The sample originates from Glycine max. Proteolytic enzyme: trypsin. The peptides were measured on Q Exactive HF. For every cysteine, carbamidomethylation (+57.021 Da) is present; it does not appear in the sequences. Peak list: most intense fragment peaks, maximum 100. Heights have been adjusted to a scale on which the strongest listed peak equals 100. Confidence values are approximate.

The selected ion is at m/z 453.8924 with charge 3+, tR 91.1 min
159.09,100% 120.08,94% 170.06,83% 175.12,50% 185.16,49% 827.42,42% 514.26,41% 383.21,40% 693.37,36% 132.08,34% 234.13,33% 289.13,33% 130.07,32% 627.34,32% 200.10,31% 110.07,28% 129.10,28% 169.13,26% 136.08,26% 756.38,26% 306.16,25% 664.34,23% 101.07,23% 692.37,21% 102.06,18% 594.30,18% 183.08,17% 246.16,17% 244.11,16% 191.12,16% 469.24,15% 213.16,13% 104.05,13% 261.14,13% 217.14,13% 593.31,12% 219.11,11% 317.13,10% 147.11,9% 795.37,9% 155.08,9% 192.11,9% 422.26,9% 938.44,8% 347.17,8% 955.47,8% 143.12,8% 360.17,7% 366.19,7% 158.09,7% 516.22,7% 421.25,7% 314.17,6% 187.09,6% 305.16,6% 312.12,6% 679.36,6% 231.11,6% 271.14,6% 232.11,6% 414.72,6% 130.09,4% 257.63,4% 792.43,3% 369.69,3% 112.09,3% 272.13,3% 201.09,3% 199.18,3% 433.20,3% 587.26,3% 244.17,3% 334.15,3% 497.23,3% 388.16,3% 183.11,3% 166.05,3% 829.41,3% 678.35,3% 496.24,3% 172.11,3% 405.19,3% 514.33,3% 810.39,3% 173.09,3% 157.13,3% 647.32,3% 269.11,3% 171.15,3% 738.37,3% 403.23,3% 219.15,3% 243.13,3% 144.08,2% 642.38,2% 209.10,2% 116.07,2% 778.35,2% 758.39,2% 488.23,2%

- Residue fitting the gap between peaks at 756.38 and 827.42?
  Here the gap is 71.04, a match for alanine (A) with its residue mass of 71.04.

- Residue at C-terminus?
  Arginine, R.

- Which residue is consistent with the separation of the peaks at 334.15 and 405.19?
  The match is alanine (A): gap 71.04, residue mass 71.04.

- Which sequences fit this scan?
  #1 WFAQAELMHAR (0.99)

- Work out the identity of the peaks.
  101.07 -> Q immonium | 102.06 -> E immonium | 104.05 -> M immonium | 110.07 -> H immonium | 112.09 -> R-NH3 immonium | 120.08 -> F immonium | 158.09 -> y1-NH3 | 159.09 -> W immonium | 172.11 -> int(AQ-CO) | 173.09 -> int(AE-CO) | 175.12 -> y1 | 183.08 -> int(AE-H2O) | 191.12 -> int(FA-CO) | 192.11 -> y3++ | 200.10 -> int(AQ) | 201.09 -> int(AE) | 209.10 -> int(HA) | 219.11 -> int(FA) | 243.13 -> int(EL) | 246.16 -> y2 | 257.63 -> y4++ | 269.11 -> int(MH) | 271.14 -> int(AQA) | 306.16 -> a2 | 314.17 -> y5++ | 334.15 -> b2 | 347.17 -> int(FAQ) | 366.19 -> y3-NH3 | 369.69 -> y6-H2O++ | 383.21 -> y3 | 405.19 -> b3 | 469.24 -> y8-H2O++ | 497.23 -> y4-NH3 | 514.26 -> y4 | 516.22 -> b4-NH3 | 587.26 -> b5-NH3 | 627.34 -> y5 | 738.37 -> y6-H2O | 756.38 -> y6 | 810.39 -> y7-NH3 | 827.42 -> y7 | 938.44 -> y8-NH3 | 955.47 -> y8